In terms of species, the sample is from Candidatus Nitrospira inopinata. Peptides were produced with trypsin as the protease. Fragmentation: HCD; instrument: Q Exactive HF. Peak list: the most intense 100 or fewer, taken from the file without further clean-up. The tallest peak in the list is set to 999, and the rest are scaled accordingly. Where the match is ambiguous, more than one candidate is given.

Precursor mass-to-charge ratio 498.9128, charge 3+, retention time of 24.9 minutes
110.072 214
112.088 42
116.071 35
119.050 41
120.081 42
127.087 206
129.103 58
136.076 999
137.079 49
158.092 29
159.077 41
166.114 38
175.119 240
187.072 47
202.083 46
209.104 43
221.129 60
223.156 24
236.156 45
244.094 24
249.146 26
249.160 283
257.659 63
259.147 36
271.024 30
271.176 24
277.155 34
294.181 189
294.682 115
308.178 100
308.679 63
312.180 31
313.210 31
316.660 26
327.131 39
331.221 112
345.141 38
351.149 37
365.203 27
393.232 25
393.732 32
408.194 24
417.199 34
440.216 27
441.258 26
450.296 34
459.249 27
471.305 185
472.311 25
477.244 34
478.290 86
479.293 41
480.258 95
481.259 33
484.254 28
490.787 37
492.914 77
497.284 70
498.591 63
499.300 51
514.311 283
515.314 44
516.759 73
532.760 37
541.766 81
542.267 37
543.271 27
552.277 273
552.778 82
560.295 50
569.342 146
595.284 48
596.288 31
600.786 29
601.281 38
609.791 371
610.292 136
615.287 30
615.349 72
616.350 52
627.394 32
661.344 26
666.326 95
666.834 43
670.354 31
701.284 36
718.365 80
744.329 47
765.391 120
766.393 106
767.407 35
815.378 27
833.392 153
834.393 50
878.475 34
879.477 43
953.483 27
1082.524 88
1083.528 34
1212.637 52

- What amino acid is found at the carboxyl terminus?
  It is arginine (R).

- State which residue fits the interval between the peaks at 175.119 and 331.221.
  Observed difference: 156.102. Matching residue: arginine (R). Residue mass: 156.101.

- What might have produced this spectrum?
  #1 YLDAGTIEDADRR, very strong

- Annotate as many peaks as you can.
  imm R-NH3 at 112.088, imm Y at 136.076, imm Y isotope at 137.079, y1-NH3 at 158.092, int GT at 159.077, y2^2 at 166.114, y1 at 175.119, int DA at 187.072, int DAG at 244.094, a2 at 249.160, y4^2 at 259.147, b2 at 277.155, y2-H2O at 313.210, y5^2 at 316.660, y2 at 331.221, int DAGT at 345.141, prec-H2O^3 at 492.914, y9^2 at 516.759, y10^2 at 552.277, y10^2 isotope at 552.778, y11-H2O^2 at 600.786, y11-NH3^2 at 601.281, y11^2 at 609.791, y11^2 isotope at 610.292, y5-NH3 at 615.287, y12^2 at 666.326, y6-NH3 at 744.329

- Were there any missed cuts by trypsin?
  The count is 1, after R12.